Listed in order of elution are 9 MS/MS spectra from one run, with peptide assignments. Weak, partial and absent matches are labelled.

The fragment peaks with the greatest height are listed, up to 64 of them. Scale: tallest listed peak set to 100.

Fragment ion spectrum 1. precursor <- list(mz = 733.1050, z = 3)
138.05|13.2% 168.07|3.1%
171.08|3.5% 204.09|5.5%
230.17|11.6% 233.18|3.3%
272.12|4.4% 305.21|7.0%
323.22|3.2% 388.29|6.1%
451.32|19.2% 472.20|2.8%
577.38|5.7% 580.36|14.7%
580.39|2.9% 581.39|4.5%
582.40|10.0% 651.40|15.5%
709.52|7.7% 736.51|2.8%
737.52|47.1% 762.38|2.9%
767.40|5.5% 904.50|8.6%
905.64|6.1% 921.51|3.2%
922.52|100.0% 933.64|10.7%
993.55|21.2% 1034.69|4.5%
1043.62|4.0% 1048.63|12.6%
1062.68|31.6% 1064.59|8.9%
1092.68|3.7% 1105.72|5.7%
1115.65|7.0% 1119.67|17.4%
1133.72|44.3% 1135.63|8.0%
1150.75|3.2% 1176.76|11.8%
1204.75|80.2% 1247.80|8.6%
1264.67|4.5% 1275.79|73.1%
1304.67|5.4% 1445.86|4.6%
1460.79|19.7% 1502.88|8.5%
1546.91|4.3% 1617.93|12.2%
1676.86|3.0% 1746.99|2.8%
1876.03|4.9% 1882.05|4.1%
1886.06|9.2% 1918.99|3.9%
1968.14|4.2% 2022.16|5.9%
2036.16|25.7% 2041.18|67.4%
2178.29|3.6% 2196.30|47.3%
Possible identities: {"[TMTpro]-K[TMTpro]PVEAAAP[Oxidation]GTAEK[TMTpro]": "leaning"}
Peak assignments:
int. P[Oxidation]G: 171.08
int. EAA: 272.12
whole tag: 305.21
y1: 451.32
int. P[Oxidation]GTAE: 472.20
y2: 580.36
y3: 651.40
a1: 709.52
b1: 737.52
y6-H2O: 904.50
a3: 905.64
y6: 922.52
b3: 933.64
y7: 993.55
a4: 1034.69
b4: 1062.68
y8: 1064.59
a5: 1105.72
b5: 1133.72
y9: 1135.63
a6: 1176.76
b6: 1204.75
a7: 1247.80
y10: 1264.67
b7: 1275.79
b9: 1445.86
y12: 1460.79
b10: 1546.91
b11: 1617.93
b12: 1746.99

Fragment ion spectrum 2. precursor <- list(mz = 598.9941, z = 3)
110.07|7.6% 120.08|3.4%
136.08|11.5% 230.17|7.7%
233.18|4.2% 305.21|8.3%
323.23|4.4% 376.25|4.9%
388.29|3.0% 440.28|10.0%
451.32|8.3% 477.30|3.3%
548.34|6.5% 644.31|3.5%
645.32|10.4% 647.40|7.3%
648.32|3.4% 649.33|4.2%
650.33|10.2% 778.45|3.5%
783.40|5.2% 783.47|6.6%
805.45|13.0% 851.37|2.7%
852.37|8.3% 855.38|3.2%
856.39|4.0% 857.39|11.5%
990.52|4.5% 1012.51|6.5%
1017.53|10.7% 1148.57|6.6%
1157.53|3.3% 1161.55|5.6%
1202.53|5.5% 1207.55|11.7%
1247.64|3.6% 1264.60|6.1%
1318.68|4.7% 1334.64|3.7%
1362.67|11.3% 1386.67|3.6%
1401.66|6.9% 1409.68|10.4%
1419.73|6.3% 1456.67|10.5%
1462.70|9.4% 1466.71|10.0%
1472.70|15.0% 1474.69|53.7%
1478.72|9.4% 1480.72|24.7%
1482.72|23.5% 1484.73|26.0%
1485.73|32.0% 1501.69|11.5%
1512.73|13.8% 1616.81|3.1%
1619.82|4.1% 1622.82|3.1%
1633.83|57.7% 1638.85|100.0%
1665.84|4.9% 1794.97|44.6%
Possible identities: {"[TMTpro]-ATAVMPDGQFK[TMTpro] with a sodium ion in place of a proton (+21.982 Da) (unlocalised)": "tentative"}
Peak assignments:
immonium F: 120.08
whole tag: 305.21
b1: 376.25
y1: 451.32
b2: 477.30
b3: 548.34
b4: 647.40
b5: 778.45
y4: 783.47
b7: 1012.51
y6: 1017.53
y7: 1148.57
y8: 1247.64
y9: 1318.68
y10: 1419.73
precursor: 1794.97

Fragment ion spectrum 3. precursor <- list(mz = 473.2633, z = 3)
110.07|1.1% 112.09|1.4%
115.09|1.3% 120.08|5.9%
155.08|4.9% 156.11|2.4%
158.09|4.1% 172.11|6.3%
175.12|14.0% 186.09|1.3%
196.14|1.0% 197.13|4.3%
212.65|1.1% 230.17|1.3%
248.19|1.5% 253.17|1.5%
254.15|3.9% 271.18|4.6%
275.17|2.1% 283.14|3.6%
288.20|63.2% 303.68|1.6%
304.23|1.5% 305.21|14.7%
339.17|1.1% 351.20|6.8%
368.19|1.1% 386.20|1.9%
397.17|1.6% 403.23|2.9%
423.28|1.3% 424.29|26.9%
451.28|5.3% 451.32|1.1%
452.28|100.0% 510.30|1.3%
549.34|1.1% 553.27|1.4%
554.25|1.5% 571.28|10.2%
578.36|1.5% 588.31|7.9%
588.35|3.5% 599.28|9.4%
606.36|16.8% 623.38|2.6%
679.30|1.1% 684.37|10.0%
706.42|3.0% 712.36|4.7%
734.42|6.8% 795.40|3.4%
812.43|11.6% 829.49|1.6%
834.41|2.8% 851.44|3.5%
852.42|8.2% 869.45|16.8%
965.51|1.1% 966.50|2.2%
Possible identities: {"[TMTpro]-FPGQLN[Ammonia-loss]ADLR": "leaning"}
Peak assignments:
immonium R-NH3: 112.09
immonium F: 120.08
int. PG: 155.08
y1-NH3: 158.09
y1: 175.12
int. GQ: 186.09
y2-NH3: 271.18
int. PGQ: 283.14
y2: 288.20
whole tag: 305.21
int. QLN[Ammonia-loss]: 339.17
y3-NH3: 386.20
int. LN[Ammonia-loss]AD: 397.17
y3: 403.23
a1: 424.29
b1: 452.28
b2: 549.34
y5-H2O: 553.27
y5-NH3: 554.25
y5: 571.28
a3: 578.36
b3-H2O: 588.35
b3: 606.36
y6: 684.37
a4: 706.42
b4: 734.42
y7-NH3: 795.40
y7: 812.43
b5-H2O: 829.49
y8-H2O: 851.44
y8-NH3: 852.42
y8: 869.45
y9: 966.50

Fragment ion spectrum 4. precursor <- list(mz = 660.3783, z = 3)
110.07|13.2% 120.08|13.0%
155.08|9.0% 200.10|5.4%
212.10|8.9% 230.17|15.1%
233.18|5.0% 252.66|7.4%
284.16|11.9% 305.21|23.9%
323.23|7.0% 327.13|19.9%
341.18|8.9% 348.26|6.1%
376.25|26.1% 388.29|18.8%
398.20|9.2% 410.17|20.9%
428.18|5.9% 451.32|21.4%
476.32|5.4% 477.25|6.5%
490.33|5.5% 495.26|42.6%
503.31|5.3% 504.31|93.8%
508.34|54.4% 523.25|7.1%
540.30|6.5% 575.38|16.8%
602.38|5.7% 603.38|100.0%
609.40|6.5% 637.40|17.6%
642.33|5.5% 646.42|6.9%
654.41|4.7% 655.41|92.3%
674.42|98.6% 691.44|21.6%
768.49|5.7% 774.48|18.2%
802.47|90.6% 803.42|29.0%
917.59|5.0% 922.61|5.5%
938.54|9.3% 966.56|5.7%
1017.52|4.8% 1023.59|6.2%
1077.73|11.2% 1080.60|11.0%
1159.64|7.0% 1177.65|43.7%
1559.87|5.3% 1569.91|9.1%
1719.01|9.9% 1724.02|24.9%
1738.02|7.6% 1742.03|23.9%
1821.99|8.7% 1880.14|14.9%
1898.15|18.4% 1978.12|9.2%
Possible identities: {"[TMTpro]-AQVAQPGGDT[Dehydrated]IFGK[TMTpro]": "tentative", "[TMTpro]-AQVAQPGGD[Dehydrated]TIFGK[TMTpro]": "doubtful"}
Protein: Adenosine 5'-monophosphoramidase HINT1 (Hint1, P62959) | Organism: Rattus norvegicus
Peak assignments for the first candidate:
immonium F: 120.08
int. PG: 155.08
int. AQ: 200.10
int. PGG: 212.10
whole tag: 305.21
int. PGGD: 327.13
a1: 348.26
b1: 376.25
int. PGGDT[Dehydrated]: 410.17
y1: 451.32
a2: 476.32
y2-H2O: 490.33
b2: 504.31
y2: 508.34
int. PGGDT[Dehydrated]I: 523.25
a3: 575.38
b3: 603.38
y3-H2O: 637.40
a4: 646.42
y3: 655.41
b4: 674.42
y4: 768.49
a5: 774.48
b5: 802.47
b7-H2O: 938.54
y6: 966.56
y7: 1023.59
y8: 1080.60
y9-H2O: 1159.64
y9: 1177.65

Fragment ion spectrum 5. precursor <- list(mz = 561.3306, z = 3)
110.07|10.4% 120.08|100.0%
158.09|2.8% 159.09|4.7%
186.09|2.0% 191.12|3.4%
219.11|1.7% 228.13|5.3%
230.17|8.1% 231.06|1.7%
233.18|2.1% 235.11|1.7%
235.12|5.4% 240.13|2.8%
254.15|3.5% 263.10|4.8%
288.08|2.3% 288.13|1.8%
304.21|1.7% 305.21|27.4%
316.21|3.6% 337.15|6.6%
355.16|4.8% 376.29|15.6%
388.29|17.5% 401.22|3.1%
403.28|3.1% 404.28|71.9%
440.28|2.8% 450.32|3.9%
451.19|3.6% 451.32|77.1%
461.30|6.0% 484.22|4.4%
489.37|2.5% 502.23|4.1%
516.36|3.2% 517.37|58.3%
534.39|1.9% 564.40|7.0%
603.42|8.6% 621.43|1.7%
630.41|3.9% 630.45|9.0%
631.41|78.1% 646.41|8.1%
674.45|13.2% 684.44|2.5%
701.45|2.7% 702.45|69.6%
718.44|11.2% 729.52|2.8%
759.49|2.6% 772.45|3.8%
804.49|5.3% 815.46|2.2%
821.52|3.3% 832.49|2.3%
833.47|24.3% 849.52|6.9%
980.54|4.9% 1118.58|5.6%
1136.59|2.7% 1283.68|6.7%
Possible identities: {"[TMTpro]-VINAFDD[Dehydrated]GLK[TMTpro]": "leaning", "[TMTpro]-VINAFD[Dehydrated]DGLK[TMTpro]": "doubtful"}
Peak assignments for the first candidate:
immonium F: 120.08
int. NA-CO: 158.09
int. NA: 186.09
int. AF-CO: 191.12
int. AF: 219.11
int. IN: 228.13
int. FD-CO: 235.11
int. FD: 263.10
whole tag: 305.21
a1: 376.29
b1: 404.28
y1: 451.32
a2: 489.37
b2: 517.37
y2: 564.40
a3: 603.42
y3: 621.43
b3: 631.41
a4: 674.45
b4-H2O: 684.44
b4: 702.45
y4: 718.44
y5-H2O: 815.46
a5: 821.52
b5-NH3: 832.49
y5: 833.47
b5: 849.52
y6: 980.54
b8: 1118.58

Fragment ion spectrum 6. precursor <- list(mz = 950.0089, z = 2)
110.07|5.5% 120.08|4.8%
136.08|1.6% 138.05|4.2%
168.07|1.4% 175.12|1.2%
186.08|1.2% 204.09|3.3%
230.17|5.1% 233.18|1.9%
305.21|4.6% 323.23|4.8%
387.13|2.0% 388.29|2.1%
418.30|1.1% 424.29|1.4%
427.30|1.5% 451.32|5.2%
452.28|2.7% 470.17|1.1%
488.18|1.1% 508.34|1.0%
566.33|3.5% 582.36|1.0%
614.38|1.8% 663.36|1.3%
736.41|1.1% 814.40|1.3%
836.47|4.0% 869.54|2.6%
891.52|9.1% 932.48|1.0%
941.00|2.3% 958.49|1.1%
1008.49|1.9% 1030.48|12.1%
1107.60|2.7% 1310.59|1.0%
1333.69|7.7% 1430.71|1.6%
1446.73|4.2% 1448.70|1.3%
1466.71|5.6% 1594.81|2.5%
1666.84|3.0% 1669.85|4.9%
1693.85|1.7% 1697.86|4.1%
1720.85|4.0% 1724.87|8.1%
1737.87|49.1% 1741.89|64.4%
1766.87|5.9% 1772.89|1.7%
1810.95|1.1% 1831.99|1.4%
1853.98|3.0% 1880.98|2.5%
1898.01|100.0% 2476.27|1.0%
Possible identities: {"[TMTpro]-FNPETDFLTGK[TMTpro], carrying a sodium ion in place of a proton (+21.982 Da) at an undetermined site": "tentative"}
Peak assignments:
immonium F: 120.08
whole tag: 305.21
a1: 424.29
y1: 451.32
b1: 452.28
y2: 508.34
b2: 566.33
y5: 869.54
precursor-H2O(2+): 941.00
b6: 1030.48
y7: 1107.60
y9: 1333.69
b10: 1448.70

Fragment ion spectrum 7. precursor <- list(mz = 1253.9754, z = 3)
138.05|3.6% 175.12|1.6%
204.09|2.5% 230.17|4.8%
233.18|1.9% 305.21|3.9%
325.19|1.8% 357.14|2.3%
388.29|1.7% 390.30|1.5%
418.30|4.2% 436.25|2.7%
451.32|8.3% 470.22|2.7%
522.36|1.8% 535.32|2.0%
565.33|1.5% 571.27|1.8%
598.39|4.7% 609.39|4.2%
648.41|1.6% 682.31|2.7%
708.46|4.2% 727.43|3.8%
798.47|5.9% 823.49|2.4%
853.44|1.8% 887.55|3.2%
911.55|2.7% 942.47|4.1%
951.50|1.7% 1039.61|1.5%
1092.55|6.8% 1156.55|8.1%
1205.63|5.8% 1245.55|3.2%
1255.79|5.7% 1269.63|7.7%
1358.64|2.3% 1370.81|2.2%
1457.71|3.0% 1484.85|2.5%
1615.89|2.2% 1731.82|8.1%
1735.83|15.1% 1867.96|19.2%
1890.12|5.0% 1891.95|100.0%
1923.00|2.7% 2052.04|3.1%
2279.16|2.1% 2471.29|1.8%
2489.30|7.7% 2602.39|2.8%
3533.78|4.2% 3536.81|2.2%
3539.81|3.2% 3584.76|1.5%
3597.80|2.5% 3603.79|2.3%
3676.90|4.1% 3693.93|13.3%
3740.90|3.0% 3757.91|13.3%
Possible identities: {"[TMTpro]-LM[Oxidation]SSNSTDLPLNIEC[Carbamidomethyl]FMNDK[TMTpro]DVSAK[TMTpro] selected as M+2": "fairly confident"}
Chemical formula: C142[13C]21H268N34[15N]6O53S3 | Protein: Heat shock protein 105 kDa (Hsph1, Q66HA8) | Organism: Rattus norvegicus | Residues the ladder does not order: S3-N5, S6-D8, P10-L11, N12-I13, C15-F16
Peak assignments:
whole tag: 305.21
int. PLN: 325.19
a1: 390.30
b1: 418.30
y1: 451.32
y2: 522.36
b2: 565.33
y3: 609.39
y4: 708.46
y5: 823.49
b5: 853.44
b8-CH4SO: 1092.55
b8: 1156.55
b9-CH4SO: 1205.63
y6: 1255.79
b9: 1269.63
y7: 1370.81
y8: 1484.85
y9: 1615.89
y11: 1923.00
y12: 2052.04
y14: 2279.16
y16-H2O: 2471.29
y16: 2489.30
y17: 2602.39
precursor: 3757.91

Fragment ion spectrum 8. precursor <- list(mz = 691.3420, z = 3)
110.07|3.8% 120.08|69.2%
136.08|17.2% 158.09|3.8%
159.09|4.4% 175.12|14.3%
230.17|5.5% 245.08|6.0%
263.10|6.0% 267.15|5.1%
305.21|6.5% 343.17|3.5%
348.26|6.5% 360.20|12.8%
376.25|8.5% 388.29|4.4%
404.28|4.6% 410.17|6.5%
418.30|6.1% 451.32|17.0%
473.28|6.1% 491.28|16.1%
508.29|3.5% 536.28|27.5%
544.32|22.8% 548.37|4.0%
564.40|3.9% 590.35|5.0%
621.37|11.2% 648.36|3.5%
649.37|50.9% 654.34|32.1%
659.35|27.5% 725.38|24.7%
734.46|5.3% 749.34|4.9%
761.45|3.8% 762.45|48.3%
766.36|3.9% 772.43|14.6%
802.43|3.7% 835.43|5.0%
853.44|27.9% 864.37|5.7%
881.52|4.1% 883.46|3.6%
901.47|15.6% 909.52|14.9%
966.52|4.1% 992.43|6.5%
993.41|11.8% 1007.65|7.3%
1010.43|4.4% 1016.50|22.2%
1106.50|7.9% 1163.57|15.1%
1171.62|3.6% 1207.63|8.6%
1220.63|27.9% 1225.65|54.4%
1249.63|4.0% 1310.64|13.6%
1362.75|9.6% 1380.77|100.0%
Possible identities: none found

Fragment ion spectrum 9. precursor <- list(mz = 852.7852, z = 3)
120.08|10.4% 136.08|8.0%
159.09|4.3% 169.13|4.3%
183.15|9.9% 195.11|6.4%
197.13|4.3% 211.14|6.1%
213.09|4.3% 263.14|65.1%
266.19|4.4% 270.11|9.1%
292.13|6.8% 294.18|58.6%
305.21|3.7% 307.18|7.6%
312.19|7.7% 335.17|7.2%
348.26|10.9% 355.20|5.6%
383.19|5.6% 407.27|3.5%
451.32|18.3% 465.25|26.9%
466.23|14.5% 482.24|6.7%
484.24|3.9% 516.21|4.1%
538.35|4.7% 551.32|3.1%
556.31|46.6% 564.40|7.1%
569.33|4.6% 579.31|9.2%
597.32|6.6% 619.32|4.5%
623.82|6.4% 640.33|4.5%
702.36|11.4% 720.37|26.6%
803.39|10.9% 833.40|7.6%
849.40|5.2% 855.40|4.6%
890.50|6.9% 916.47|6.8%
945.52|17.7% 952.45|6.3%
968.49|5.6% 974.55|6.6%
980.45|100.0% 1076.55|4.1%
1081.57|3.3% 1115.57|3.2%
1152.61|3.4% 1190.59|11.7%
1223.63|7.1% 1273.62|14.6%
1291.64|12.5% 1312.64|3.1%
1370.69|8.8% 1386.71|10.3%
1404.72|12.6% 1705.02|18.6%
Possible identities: {"[TMTpro]-C[Carbamidomethyl]PGTMEPITLPDGLTLPPVPF": "fairly confident"}
Chemical formula: C111[13C]7H187N23[15N]2O33S2 | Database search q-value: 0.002 | Protein: Trafficking protein particle complex subunit 9 (Trappc9, E9PU02) | Organism: Rattus norvegicus | Specificity: one end was not made by the enzyme | Residues the ladder does not order: P2-G3, M5-E6, P7-I8, P11-L16, P17-V19, P20-F21
Peak assignments:
immonium F: 120.08
int. PV-CO: 169.13
int. PI-CO: 183.15
int. PP: 195.11
int. PV: 197.13
int. PI: 211.14
int. PD: 213.09
y2: 263.14
int. PDG: 270.11
int. PPV: 294.18
whole tag: 305.21
int. PIT: 312.19
int. LPDG: 383.19
int. LPPV: 407.27
b1: 465.25
int. PDGLT: 484.24
int. PGTME: 516.21
y5: 556.31
int. PDGLTL: 597.32
b3: 619.32
b4-H2O: 702.36
b4: 720.37
b5-H2O: 833.40
a6: 952.45
b6: 980.45
b8: 1190.59
b9-H2O: 1273.62
b9: 1291.64
b10-H2O: 1386.71
b10: 1404.72

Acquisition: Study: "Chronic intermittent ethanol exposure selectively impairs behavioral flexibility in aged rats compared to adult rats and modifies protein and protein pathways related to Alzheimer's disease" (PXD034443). Source species: Rattus norvegicus. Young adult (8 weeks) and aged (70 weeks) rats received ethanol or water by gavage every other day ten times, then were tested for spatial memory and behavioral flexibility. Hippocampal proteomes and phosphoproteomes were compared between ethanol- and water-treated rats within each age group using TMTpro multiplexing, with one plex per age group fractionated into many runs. Experimental condition: material: hippocampus; time: young adult (8 weeks old at start); tmt mix: ethanol gavage and water gavage rats; fraction: 6. The protein sample was treated with trypsin for digestion. Run on Q Exactive HF.